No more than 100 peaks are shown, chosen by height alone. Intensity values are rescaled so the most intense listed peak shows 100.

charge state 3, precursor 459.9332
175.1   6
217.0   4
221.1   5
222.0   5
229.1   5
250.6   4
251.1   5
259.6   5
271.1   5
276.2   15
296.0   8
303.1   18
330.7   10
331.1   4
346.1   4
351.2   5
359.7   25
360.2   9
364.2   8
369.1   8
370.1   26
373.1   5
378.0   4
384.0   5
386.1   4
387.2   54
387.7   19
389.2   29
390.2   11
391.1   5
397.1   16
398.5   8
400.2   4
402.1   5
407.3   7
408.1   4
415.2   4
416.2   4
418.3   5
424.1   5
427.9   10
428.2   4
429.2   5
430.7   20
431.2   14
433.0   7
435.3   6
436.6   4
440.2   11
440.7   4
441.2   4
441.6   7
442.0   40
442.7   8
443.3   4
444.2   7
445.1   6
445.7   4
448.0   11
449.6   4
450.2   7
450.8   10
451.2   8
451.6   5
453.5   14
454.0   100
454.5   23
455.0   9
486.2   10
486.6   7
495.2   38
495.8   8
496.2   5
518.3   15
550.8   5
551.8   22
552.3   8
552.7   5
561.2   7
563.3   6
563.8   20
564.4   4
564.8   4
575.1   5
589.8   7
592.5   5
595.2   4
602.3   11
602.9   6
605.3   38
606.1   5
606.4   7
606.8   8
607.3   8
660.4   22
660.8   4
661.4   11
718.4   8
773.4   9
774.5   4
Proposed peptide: AVHPGVVLSEITR, probability 0.99
Intensity explained: 40%
Backbone bonds with an ion: 7 of 12
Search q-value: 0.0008
Taxon: Mus musculus
Interpreted peaks: 175.1 [y1 +R], 276.2 [y2 +T], 389.2 [y3 +I], 518.3 [y4 +E], 605.3 [y5 +S], 303.1 [y5++], 718.4 [y6 +L], 359.7 [y6++], 561.2 [b6], 660.4 [b7 +V], 330.7 [b7++], 773.4 [b8 +L], 387.7 [b8++], 430.7 [b9++ +S], 495.2 [b10++ +E], 551.8 [b11++ +I], 602.3 [b12++ +T], 486.2 [b10-H2O++], 454.0 [p-H2O+++], 774.5 [b8 isotope]

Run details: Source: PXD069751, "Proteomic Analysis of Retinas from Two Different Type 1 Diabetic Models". Sample: Mus musculus. Sample conditions: material: retina. Enzyme used for proteolysis: trypsin. Measured on Orbitrap Eclipse (CID). Fragment tolerance: 0.5 m/z.